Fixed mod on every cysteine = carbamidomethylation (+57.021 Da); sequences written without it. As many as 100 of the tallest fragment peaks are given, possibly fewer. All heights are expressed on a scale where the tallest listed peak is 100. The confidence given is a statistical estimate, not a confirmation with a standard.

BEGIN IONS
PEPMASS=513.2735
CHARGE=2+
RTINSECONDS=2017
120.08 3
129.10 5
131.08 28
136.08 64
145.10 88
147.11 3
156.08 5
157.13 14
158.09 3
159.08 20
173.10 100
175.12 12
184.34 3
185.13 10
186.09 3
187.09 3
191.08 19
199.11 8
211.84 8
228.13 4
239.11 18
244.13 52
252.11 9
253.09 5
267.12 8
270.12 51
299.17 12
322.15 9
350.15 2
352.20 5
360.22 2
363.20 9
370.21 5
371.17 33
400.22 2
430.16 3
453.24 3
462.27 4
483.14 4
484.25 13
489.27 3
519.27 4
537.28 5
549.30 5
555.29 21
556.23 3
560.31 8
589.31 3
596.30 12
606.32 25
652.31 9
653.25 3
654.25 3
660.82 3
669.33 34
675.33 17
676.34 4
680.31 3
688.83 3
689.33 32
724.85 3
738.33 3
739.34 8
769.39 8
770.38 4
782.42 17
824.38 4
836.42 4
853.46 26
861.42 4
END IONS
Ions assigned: y2 270.12 | y3 371.17 | y4 484.25 | y5 555.29 | y6 669.33 | y7 782.42 | y8 853.46 | b3 244.13 | y2-H2O 252.11 | y2-NH3 253.09 | y5-H2O 537.28 | y6-NH3 652.31 | y8-NH3 836.42 | b5-H2O 453.24 | a2 145.10 | int ALN 299.17 | int LTH 352.20 | int AALN 370.21
Candidate peptides: {"TAALNALTHN": 0.99}
Modified residues: none
Molecular formula: C43H72N14O15
Theoretical neutral mass: 1024.5302 Da
Precursor mass error: +2.2 ppm
Matched intensity: 42%
Bond coverage: 7 of 9
Protein match: 3-hydroxyisobutyryl-CoA hydrolase (BruAb1_0775, Q57DZ1)
Location: 27-36
Organism: Brucella abortus
Termini: one end was not made by the enzyme

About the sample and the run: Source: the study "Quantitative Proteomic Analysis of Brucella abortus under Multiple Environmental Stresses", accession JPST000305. Species: Brucella abortus. Brucella abortus was exposed for 3 h to seven single stresses (serum, nutrient starvation, acid/heat/salt/osmotic, peroxide/nitric oxide, oxygen deficiency, iron limitation, polymyxin B) and a combined multi-stress, then compared with a control grown in tryptic soy broth. Label-free proteomics quantified the proteome changes, with two biological and two technical replicates per condition. Conditions of this sample: strain: 104-M; material: cells. The digestion used trypsin. Acquisition instrument: Q Exactive.